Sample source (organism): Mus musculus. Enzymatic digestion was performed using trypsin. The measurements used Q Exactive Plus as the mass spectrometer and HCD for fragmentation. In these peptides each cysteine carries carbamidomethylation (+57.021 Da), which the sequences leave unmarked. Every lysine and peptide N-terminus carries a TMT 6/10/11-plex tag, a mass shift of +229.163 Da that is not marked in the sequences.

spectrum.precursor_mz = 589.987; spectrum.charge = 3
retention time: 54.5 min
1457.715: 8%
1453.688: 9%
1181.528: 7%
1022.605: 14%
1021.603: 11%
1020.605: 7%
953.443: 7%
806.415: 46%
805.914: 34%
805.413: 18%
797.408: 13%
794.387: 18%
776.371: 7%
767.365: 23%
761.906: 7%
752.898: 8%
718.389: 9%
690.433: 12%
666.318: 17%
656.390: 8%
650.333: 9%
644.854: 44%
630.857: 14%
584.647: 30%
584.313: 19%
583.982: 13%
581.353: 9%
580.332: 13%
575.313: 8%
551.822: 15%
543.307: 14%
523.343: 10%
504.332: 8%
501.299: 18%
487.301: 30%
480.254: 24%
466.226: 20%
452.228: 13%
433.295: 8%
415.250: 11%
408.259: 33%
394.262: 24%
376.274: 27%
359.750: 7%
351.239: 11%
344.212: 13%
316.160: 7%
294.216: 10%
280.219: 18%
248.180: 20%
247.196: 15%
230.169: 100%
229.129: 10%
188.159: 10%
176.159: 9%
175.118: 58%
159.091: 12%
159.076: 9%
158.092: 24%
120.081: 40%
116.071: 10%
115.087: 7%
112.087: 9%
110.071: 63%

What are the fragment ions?
- immonium R-NH3, 112.087
- immonium F, 120.081
- y1-NH3, 158.092
- immonium W, 159.091
- y1, 175.118
- y2-NH3, 229.129
- tag ion, 230.169
- b1^2+, 294.216
- y3-NH3, 316.160
- b2^2+, 351.239
- b3^2+, 408.259
- y4, 480.254
- b4^2+, 501.299
- b5-NH3^2+, 543.307
- b5^2+, 551.822
- b6^2+, 580.332
- prec-H2O^3+, 583.982
- prec-NH3^3+, 584.313
- prec-NH3^3+ isotope, 584.647
- b7^2+, 644.854
- y6, 666.318
- b8^2+, 718.389
- b9-H2O^2+, 752.898
- b9^2+, 761.906
- y7, 767.365
- y8, 953.443
- y10, 1181.528

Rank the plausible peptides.
KNNWTGEFSAR
Confidence in the match: confident, 99%
Competing matches: none found

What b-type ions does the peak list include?
b1, b2, b3, b4, b5, b6, b7, b8 and b9.